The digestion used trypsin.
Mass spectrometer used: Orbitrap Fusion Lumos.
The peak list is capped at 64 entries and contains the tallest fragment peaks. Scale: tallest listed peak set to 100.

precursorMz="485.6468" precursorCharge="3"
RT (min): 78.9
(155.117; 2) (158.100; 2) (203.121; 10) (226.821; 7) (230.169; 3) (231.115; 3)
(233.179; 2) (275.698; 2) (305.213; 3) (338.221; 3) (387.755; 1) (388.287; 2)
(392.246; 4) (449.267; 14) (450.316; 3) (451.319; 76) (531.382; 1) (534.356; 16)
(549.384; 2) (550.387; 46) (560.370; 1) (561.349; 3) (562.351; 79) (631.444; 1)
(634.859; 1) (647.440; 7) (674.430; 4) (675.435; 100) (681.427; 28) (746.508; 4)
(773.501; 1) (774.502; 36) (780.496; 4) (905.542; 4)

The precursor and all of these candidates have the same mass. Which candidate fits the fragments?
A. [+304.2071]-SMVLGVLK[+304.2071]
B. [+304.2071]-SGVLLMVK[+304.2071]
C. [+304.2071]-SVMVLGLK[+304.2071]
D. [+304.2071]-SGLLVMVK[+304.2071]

D = [+304.2071]-SGLLVMVK[+304.2071].

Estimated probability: 0.99
Assigned peaks:
b4 675.435
b3 562.351
y1 451.319
y2 550.387
b5 774.502
y3 681.427
a3 534.356
b2 449.267
int(VM-CO) 203.121
a4 647.440
a5 746.508
b6 905.542
b1 392.246
y4 780.496
whole tag 305.213
int(VM) 231.115
y2++ 275.698